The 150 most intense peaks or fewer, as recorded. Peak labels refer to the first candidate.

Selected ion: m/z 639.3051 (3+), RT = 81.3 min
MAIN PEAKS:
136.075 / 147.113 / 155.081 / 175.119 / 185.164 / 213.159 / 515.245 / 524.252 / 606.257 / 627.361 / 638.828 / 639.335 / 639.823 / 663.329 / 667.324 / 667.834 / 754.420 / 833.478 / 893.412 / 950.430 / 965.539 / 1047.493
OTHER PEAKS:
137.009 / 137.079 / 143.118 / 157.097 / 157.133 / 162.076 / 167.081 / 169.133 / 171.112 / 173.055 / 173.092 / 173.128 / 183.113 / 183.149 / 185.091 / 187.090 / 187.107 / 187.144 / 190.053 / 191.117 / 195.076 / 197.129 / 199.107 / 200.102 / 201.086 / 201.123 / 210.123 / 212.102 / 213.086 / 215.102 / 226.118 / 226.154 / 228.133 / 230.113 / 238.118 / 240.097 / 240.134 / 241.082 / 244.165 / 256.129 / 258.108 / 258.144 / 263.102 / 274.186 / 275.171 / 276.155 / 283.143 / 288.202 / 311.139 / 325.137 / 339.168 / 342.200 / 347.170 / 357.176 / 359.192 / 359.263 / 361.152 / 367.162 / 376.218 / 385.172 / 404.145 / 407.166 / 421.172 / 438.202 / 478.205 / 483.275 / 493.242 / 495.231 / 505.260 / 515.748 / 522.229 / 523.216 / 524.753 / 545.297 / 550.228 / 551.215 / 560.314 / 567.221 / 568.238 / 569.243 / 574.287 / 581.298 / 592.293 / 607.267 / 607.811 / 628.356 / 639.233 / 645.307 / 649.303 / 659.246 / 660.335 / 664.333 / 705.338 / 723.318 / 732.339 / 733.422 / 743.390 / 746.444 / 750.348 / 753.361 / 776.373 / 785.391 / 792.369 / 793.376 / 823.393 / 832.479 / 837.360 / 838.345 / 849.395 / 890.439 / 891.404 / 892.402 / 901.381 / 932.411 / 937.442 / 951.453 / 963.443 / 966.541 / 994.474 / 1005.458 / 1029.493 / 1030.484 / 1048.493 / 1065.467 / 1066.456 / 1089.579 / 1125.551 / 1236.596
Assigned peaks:
* 136.075 = Imm-Y
* 137.079 = Imm-Y iso1
* 147.113 = y1
* 230.113 = a2
* 238.118 = internal TPG-H2O
* 240.097 = b2-H2O
* 241.082 = b2-NH3
* 256.129 = internal TPG
* 258.108 = b2
* 258.144 = y2-NH3
* 275.171 = y2
* 357.176 = internal TTPG
* 359.192 = y3-NH3
* 376.218 = y3
* 385.172 = internal PGTE
* 404.145 = b3-NH3
* 421.172 = b3
* 505.260 = y4
* 515.245 = y10-H2O++
* 515.748 = y10-H2O++ iso1
* 524.252 = y10++
* 524.753 = y10++ iso1
* 550.228 = b4-H2O
* 551.215 = b4-NH3
* 568.238 = b4
* 569.243 = b4 iso1
* 574.287 = y5-H2O
* 592.293 = y5
* 649.303 = b5-H2O
* 663.329 = y6
* 664.333 = y6 iso1
* 750.348 = b6-H2O
* 792.369 = y7
* 793.376 = y7 iso1
* 893.412 = y8
* 1005.458 = b9-H2O
* 1047.493 = y10
* 1048.493 = y10 iso1
Call: QEYFVTTPGTEASETQK (prob. 99%)
Calculated mass: 1914.8847 Da
Precursor error: +4.6 ppm
Matched intensity: 33%
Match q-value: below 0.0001
Observed mass: 1914.893 Da
Order taken from the database: Q1-E2, V5-T7, P8-G9

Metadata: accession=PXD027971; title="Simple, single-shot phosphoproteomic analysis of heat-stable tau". Organisms in this study: Macaca mulatta and Rattus norvegicus. Recorded for this sample: material: dorsolateral prefrontal cortex; time: 28.6 years of age; age group: aged; extract: heat-stable fraction, total lysate (unenriched). Digestion of the proteins employed trypsin. Data were collected on Q Exactive.